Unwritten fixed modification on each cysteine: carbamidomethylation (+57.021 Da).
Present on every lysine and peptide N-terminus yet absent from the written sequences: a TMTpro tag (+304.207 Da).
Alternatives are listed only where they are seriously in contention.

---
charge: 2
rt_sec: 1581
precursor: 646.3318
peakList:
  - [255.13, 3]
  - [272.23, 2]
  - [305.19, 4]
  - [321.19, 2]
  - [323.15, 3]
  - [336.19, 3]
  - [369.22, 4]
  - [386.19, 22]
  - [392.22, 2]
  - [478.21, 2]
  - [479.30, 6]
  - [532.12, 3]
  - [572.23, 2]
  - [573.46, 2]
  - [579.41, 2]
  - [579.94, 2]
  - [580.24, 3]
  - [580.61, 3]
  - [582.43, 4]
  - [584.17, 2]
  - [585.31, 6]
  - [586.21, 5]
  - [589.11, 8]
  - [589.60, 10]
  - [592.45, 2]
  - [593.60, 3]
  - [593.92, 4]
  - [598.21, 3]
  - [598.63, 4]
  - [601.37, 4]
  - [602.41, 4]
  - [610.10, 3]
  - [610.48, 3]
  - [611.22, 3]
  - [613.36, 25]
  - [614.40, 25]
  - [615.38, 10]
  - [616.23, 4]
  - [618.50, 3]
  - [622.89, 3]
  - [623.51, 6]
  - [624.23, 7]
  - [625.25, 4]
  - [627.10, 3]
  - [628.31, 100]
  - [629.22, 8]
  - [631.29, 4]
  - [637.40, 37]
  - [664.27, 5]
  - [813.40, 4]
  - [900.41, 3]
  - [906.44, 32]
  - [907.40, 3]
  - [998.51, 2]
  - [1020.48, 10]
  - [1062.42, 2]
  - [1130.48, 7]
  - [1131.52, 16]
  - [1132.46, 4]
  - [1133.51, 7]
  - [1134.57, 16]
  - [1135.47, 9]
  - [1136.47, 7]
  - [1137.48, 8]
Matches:
#1 SSPNTDNPR - very high, 99%
Calculated monoisotopic mass: 1290.6489 Da
Precursor mass error: +0.1 ppm
Bonds covered: 4 of 8
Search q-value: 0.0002
Taxon: Streptomyces formicae
Measured neutral mass: 1290.649 Da
Stretches of unproven order: P3-D6, P8-R9
Identified fragments: 255.13 is y2-NH3; 272.23 is y2; 369.22 is y3-NH3; 386.19 is y3; 392.22 is b1; 479.30 is b2; 584.17 is y5-H2O; 585.31 is y5-NH3; 637.40 is p-H2O²⁺; 813.40 is y7; 900.41 is y8; 906.44 is b6; 907.40 is b6 iso1; 1020.48 is b7

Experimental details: The sample was taken from Streptomyces formicae. Recorded for this sample: material: whole-cell biomass; medium: SFM agar; time: 5 days growth. The protease used was trypsin. How were the spectra acquired? On Orbitrap Eclipse, using CID. Low-resolution MS/MS; allow 0.5 m/z on fragment masses.